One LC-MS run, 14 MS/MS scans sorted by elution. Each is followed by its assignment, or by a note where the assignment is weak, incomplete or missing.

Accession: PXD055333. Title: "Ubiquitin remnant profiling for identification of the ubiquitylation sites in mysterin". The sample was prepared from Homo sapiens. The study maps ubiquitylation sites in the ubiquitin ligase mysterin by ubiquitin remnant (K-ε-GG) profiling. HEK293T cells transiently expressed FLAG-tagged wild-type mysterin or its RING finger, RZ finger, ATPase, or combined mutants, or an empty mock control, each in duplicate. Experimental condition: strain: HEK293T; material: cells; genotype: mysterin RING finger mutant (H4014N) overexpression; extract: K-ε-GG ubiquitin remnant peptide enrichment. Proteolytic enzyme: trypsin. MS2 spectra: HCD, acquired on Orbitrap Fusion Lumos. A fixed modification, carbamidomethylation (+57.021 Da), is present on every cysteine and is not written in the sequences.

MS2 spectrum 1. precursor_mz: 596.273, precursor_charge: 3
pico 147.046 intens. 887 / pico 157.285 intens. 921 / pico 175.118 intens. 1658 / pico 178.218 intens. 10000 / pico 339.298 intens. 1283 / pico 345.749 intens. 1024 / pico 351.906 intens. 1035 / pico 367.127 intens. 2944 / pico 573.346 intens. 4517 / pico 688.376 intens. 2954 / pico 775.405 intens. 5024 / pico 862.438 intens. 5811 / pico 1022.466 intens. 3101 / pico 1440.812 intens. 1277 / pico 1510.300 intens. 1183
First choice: QN[Deamidated]GTVYTCSSDGK[GG]VR, 0.85
Taxon: Homo sapiens
Fragment assignments:
- y1 +R, 175.118
- y4 +GK[GG]V, 573.346
- y5 +D, 688.376
- y6 +S, 775.405
- y7 +S, 862.438
- y8 +C, 1022.466

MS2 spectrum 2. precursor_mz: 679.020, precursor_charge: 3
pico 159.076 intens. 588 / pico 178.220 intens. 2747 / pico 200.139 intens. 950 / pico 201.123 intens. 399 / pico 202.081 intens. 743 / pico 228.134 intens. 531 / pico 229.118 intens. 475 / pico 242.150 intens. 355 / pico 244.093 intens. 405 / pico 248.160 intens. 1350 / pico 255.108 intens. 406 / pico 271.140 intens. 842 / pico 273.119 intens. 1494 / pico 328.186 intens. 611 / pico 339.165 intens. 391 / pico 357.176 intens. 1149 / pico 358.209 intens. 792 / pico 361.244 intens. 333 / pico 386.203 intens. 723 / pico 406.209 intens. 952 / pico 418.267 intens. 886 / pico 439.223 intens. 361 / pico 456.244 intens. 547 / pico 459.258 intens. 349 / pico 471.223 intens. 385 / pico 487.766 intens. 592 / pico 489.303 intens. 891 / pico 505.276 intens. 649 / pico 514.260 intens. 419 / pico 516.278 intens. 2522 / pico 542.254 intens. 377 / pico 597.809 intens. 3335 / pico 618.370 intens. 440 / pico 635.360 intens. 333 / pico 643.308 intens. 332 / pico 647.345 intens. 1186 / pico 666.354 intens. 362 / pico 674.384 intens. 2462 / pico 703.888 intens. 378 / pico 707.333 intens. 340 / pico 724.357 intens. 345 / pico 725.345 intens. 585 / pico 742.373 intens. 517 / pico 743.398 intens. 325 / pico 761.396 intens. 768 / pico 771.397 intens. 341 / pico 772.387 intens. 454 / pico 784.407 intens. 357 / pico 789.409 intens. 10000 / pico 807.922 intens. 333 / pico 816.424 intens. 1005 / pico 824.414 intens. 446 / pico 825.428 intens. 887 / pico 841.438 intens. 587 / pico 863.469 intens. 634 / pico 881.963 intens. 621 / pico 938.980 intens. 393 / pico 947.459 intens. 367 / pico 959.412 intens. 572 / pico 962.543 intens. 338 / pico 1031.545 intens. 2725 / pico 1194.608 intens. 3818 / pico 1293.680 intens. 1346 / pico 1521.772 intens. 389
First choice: ASNLQDLVYK[GG]N[Deamidated]GQAGITK, 0.90
Taxon: Homo sapiens
Fragment assignments:
- y2 +TK, 248.160
- y3 +I, 361.244
- y4 +G, 418.267
- y5 +A, 489.303
- y7 +GQ, 674.384
- y8 +N[Deamidated], 789.409
- y9 +K[GG], 1031.545
- y9++, 516.278
- y10 +Y, 1194.608
- y10++, 597.809
- y11 +V, 1293.680
- y11++, 647.345
- y12++ +L, 703.888
- y13 +D, 1521.772
- y13++, 761.396
- y14++ +Q, 825.428
- y15++ +L, 881.963
- y16++ +N, 938.980
- b2 +AS, 159.076
- b3 +N, 273.119
- b4 +L, 386.203
- b5 +Q, 514.260
- b7 +DL, 742.373
- b8 +V, 841.438
- y4-NH3++, 201.123
- y8-H2O, 771.397
- y8-NH3, 772.387
- y14-H2O++, 816.424
- b3-H2O, 255.108
- b7-H2O, 724.357
- b7-NH3, 725.345
- b8-NH3, 824.414
- a4, 358.209
- int(NL-CO), 200.139
- int(SN), 202.081
- int(NL), 228.134
- int(DL), 229.118
- int(LQ), 242.150
- int(QD), 244.093
- int(DLV), 328.186
- int(LQD), 357.176
- int(YK[GG]), 406.209
- int(QDLV), 456.244
- int(VYK[GG]), 505.276

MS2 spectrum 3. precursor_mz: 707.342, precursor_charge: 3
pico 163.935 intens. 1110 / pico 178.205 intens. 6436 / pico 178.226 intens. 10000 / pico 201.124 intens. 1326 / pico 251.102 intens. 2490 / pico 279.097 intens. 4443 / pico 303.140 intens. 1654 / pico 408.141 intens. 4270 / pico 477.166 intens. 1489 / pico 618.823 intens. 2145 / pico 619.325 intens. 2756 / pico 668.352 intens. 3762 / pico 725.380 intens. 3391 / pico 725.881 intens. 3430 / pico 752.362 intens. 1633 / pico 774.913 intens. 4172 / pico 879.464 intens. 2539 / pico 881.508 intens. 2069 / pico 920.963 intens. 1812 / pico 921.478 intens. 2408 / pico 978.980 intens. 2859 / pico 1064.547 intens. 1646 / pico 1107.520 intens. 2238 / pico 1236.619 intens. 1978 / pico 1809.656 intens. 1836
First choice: YDEYVNVK[GG]DFSDKINR picked at isotope +1, 0.90
Taxon: Homo sapiens
Fragment assignments:
- y7, 879.464
- y9 +K[GG]D, 1236.619
- y9++, 618.823
- y10++ +V, 668.352
- y11++ +N, 725.380
- y12++ +V, 774.913
- y14++ +EY, 920.963
- b2 +YD, 279.097
- b3 +E, 408.141
- b8-H2O, 1107.520
- a2, 251.102
- y9++ isotope, 619.325
- y11++ isotope, 725.881

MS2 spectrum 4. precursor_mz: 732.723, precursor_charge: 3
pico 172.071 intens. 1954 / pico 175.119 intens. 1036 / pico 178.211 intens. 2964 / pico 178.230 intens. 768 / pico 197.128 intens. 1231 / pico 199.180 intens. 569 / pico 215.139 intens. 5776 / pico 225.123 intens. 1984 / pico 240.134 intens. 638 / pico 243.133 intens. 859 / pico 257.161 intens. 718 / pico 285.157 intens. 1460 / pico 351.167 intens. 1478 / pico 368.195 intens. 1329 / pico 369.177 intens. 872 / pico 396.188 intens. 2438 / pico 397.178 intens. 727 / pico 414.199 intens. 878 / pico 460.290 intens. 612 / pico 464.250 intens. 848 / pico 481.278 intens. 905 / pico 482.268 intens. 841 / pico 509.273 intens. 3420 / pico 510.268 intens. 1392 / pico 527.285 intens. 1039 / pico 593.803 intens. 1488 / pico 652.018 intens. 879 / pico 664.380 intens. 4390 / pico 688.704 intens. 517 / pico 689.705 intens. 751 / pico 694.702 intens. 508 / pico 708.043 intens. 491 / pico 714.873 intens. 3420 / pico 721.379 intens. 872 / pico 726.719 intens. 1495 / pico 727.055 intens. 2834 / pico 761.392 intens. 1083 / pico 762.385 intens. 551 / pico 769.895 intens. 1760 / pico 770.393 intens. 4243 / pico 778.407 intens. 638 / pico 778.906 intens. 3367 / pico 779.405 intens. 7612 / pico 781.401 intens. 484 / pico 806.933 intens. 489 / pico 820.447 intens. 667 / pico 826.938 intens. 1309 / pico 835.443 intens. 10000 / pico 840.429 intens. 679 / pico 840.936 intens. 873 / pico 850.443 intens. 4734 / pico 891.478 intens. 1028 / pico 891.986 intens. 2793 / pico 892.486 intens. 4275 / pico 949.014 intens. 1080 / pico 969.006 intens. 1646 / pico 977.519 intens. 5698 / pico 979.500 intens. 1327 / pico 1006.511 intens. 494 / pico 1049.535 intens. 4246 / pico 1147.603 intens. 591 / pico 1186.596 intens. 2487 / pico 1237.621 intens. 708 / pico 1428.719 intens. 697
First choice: ELGNIIQK[GG]HAQAN[Deamidated]GFSVVR, 0.90
Taxon: Homo sapiens
Fragment assignments:
- y1 +R, 175.119
- y4 +SVV, 460.290
- y6 +GF, 664.380
- y7 +N[Deamidated], 779.405
- y8 +A, 850.443
- y10 +AQ, 1049.535
- y11 +H, 1186.596
- y11++, 593.803
- y12 +K[GG], 1428.719
- y12++, 714.873
- y13++ +Q, 778.906
- y14++ +I, 835.443
- y15++ +I, 891.986
- y16++ +N, 949.014
- y17++ +G, 977.519
- y17+++, 652.018
- y18+++ +L, 689.705
- b2 +EL, 243.133
- b4 +GN, 414.199
- b5 +I, 527.285
- y2-NH3, 257.161
- y7-H2O, 761.392
- y7-NH3, 762.385
- y13-H2O++, 769.895
- y13-NH3++, 770.393
- y14-NH3++, 826.938
- y17-NH3++, 969.006
- b2-H2O, 225.123
- b4-H2O, 396.188
- b4-NH3, 397.178
- b5-H2O, 509.273
- a2, 215.139
- precursor-H2O+++, 726.719
- precursor-NH3+++, 727.055
- int(GN), 172.071
- int(LGN), 285.157
- y15++ isotope, 892.486

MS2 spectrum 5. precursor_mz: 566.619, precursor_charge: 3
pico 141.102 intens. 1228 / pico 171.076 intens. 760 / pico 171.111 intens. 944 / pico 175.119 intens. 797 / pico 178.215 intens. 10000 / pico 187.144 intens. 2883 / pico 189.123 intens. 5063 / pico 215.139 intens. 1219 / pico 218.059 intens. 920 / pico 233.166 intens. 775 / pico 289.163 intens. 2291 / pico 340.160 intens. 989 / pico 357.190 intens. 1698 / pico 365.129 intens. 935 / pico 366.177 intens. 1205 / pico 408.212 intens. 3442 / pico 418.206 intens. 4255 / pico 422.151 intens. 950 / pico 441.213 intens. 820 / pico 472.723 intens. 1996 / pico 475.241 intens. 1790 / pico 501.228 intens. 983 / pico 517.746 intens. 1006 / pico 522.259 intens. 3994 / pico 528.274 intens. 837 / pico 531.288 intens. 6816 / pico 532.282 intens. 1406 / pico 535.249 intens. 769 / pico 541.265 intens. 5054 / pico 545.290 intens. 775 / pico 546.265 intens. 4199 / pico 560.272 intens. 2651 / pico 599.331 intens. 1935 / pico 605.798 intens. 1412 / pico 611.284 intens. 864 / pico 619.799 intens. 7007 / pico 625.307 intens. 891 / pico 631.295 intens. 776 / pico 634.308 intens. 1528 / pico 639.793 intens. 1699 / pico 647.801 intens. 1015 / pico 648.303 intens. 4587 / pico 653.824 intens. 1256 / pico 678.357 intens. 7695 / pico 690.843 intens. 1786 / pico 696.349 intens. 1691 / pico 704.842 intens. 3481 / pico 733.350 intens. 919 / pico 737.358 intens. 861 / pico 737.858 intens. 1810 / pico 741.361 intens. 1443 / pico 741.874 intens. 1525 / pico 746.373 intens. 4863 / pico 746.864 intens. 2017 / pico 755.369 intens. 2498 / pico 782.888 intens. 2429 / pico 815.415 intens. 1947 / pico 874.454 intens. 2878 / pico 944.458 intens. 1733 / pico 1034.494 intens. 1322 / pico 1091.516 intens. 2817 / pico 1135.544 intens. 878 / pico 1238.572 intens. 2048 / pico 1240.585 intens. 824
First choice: K[GG]NK[GG]FQCGFGLTIG, 0.75
Fragment assignments:
- y2 +IG, 189.123
- b2 +K[GG]N, 357.190
- b3 +K[GG], 599.331
- b5 +FQ, 874.454
- b6 +C, 1034.494
- b6++, 517.746
- b7 +G, 1091.516
- b7++, 546.265
- b8 +F, 1238.572
- b8++, 619.799
- b9++ +G, 648.303
- b10++ +L, 704.842
- b11++ +T, 755.369
- b2-NH3, 340.160
- b8-NH3++, 611.284
- b9-NH3++, 639.793
- b11-H2O++, 746.373
- b11-NH3++, 746.864
- int(CGF), 365.129
- int(CGFG), 422.151

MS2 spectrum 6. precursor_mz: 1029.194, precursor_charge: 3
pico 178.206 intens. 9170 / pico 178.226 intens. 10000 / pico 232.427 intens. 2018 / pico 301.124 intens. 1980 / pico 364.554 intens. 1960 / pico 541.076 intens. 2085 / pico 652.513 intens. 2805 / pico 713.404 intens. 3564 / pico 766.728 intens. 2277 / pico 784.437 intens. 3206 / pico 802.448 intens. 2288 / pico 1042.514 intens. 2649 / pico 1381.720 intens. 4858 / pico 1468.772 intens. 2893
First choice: LSAQGQAISVVGSLSSMSPLEEEAPQAK[GG]R picked at isotope +1, 0.60
Fragment assignments:
- y5, 713.404
- y6 +A, 784.437
- y8 +EE, 1042.514
- y11 +PLE, 1381.720
- b16-NH3, 1468.772

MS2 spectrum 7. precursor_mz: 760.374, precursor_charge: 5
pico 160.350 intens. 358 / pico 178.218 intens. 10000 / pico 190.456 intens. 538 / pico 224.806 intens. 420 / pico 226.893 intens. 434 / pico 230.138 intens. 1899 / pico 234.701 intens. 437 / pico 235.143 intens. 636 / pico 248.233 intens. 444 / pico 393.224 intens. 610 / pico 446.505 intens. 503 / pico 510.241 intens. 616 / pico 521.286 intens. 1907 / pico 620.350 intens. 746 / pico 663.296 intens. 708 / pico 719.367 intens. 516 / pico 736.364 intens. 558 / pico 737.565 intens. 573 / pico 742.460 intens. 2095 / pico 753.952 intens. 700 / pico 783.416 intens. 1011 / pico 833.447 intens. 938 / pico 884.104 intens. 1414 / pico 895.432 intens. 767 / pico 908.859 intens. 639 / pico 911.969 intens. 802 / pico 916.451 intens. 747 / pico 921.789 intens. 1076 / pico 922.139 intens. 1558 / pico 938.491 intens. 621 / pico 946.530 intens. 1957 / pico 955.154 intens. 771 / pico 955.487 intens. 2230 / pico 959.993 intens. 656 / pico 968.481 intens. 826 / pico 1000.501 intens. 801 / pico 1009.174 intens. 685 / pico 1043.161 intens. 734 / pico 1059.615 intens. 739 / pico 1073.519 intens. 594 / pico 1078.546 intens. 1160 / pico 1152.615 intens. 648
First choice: NPENHALCVLN[Deamidated]GHNAFVSGSFK[GG]HALGQYVQAFR, 0.55; alternatively NPENHALCVLNGHNAFVSGSFK[GG]HALGQYVQAFR picked at isotope +1, 0.10; alternatively NPENHALCVLNGHN[Deamidated]AFVSGSFK[GG]HALGQYVQAFR, 0.10
A deamidated peptide is hard to tell from a heavier isotope of the unmodified one.
Fragment assignments, taking the likeliest candidate:
- y3 +AFR, 393.224
- y4 +Q, 521.286
- y5 +V, 620.350
- y6 +Y, 783.416
- y8 +GQ, 968.481
- y10 +AL, 1152.615
- y15++, 911.969
- y16++ +S, 955.487
- y18++ +FV, 1078.546
- y18+++, 719.367
- y23+++, 884.104
- y24+++ +L, 921.789
- y32^5, 737.565
- b6, 663.296

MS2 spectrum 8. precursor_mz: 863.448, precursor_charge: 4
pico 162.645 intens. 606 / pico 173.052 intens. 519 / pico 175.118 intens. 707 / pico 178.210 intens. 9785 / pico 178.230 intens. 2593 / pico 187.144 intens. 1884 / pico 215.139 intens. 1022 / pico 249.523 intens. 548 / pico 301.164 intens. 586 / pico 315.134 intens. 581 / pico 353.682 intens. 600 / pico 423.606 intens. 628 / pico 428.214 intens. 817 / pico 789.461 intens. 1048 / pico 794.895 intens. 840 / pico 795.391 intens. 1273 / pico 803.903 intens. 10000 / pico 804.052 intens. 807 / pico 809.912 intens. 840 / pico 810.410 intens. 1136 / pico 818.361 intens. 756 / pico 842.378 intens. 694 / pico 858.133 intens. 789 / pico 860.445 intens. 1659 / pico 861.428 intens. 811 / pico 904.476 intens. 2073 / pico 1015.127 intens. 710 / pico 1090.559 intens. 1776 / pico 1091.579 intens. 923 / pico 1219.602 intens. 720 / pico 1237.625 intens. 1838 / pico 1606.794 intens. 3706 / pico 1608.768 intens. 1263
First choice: TILK[GG]SSLSCSLQEGLIPGSQFWDASK[GG]TLR, 0.30
Fragment assignments:
- y1 +R, 175.118
- y6, 789.461
- y7 +D, 904.476
- y8 +W, 1090.559
- y9 +F, 1237.625
- y13, 1606.794
- y13++, 803.903
- y14++ +I, 860.445
- b2 +TI, 215.139
- b14++, 809.912
- y9-H2O, 1219.602
- y13-H2O++, 794.895
- y13-NH3++, 795.391
- a2, 187.144
- int(LQEG), 428.214
- b14++ isotope, 810.410

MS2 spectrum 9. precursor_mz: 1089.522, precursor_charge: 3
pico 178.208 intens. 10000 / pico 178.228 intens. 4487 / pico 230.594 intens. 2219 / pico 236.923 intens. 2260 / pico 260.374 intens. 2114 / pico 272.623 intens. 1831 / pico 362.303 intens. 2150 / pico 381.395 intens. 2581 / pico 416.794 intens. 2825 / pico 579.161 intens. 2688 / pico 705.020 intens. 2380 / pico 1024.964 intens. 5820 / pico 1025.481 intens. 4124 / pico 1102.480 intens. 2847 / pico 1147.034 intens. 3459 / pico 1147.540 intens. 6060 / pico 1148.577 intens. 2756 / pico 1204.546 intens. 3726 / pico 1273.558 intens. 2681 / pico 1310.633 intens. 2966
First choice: VWCSIIVDPFPSEESPDNIEKGMISSSK[GG] picked at isotope +1, 0.50
Fragment assignments:
- y18++, 1024.964
- y20++ +PF, 1147.034
- y21++ +D, 1204.546
- y23++ +IV, 1310.633
- y20++ isotope, 1147.540

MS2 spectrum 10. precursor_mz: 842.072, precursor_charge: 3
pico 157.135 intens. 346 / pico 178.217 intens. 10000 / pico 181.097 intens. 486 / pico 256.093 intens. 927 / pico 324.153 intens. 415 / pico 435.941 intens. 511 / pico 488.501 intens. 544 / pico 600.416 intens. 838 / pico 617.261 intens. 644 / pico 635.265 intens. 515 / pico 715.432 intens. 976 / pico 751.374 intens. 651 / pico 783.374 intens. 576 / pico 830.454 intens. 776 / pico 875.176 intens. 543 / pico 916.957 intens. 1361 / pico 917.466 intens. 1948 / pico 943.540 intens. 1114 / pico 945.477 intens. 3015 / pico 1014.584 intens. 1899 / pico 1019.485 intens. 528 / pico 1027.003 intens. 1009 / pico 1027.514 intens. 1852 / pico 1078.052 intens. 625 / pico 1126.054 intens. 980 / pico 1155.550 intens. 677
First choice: GTDPTYGPN[Deamidated]GCFK[GG]ALDDILNLK, 0.90
Taxon: Homo sapiens
Fragment assignments:
- y5, 600.416
- y6 +D, 715.432
- y7 +D, 830.454
- y8 +L, 943.540
- y9 +A, 1014.584
- y15++, 916.957
- y16++ +G, 945.477
- y17++ +Y, 1027.003
- y19++ +PT, 1126.054
- b6, 635.265
- b3-H2O, 256.093
- b6-H2O, 617.261
- y15++ isotope, 917.466
- y17++ isotope, 1027.514

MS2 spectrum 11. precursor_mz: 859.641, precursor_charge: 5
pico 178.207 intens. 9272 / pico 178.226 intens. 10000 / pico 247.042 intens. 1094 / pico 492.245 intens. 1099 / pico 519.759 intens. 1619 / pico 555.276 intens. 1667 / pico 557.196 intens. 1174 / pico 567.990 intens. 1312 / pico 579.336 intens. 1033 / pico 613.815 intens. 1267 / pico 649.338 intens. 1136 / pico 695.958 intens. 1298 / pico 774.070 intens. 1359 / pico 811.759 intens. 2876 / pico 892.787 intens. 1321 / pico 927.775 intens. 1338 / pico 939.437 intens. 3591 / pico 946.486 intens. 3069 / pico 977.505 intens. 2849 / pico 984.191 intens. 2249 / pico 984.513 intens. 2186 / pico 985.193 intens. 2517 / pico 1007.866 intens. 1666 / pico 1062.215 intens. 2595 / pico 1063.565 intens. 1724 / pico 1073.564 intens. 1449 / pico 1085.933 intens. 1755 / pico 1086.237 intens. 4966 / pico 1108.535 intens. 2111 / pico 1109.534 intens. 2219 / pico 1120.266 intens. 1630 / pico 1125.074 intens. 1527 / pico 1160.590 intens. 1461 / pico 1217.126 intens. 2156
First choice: HGSILACAEVAYALYKLAAQENRPVTDHLDEQAVQGLK[GG] picked at isotope +1, 0.15; alternatively HGSILACAEVAYALYK[GG]LAAQEN[Deamidated]RPVTDHLDEQAVQGLK, 0.15; alternatively HGSILACAEVAYALYK[GG]LAAQENRPVTDHLDEQAVQGLK picked at isotope +1, 0.15
Fragment assignments, taking the likeliest candidate:
- y21++, 1217.126
- y24+++ +YKL, 946.486
- y25+++ +L, 984.191
- y26+++ +A, 1007.866
- y27+++ +Y, 1062.215
- b6, 579.336
- b9 +CAE, 939.437
- b10++ +V, 519.759
- b11 +A, 1109.534
- b11++, 555.276

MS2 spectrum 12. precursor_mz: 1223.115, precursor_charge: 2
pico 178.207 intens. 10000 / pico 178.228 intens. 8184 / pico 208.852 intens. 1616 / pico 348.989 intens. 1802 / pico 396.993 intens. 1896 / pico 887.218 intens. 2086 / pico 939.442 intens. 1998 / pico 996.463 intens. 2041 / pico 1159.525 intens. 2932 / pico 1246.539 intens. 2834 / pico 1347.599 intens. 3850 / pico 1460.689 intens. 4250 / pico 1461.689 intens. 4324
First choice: ETGVIEK[GG]LLTSYGFIQCSER picked at isotope +1, 0.90
Taxon: Homo sapiens
Fragment assignments:
- y7, 939.442
- y8 +G, 996.463
- y9 +Y, 1159.525
- y10 +S, 1246.539
- y11 +T, 1347.599
- y12 +L, 1460.689
- y12 isotope, 1461.689

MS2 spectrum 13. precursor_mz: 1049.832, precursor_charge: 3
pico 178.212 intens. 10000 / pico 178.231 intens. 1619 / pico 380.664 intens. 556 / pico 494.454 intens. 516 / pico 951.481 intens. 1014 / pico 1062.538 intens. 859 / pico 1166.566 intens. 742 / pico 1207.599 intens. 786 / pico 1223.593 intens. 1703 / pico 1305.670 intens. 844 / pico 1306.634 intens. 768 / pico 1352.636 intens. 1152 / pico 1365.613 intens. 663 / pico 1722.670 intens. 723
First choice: EFK[GG]EWFSNPLTGMIEGSQEYNEGLVK picked at isotope +1, 0.60
Fragment assignments:
- y8, 951.481
- y10 +SQ, 1166.566
- y11 +G, 1223.593
- y12 +E, 1352.636

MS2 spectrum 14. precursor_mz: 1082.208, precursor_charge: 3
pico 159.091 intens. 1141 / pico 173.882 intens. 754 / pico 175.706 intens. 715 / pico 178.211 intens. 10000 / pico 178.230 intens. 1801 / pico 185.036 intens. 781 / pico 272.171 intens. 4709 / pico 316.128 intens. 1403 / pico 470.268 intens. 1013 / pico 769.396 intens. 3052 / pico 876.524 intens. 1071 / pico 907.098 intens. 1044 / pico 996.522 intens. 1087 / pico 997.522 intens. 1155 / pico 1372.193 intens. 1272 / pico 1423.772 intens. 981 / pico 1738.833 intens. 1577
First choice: WEWPNPVLLK[GG]QPEECNLNLPVWDPR picked at isotope +1, 0.55
Fragment assignments:
- y2 +PR, 272.171
- y6, 769.396
- y8 +NL, 996.522
- y14, 1738.833
- b2 +WE, 316.128
- imm. W, 159.091
- y8 isotope, 997.522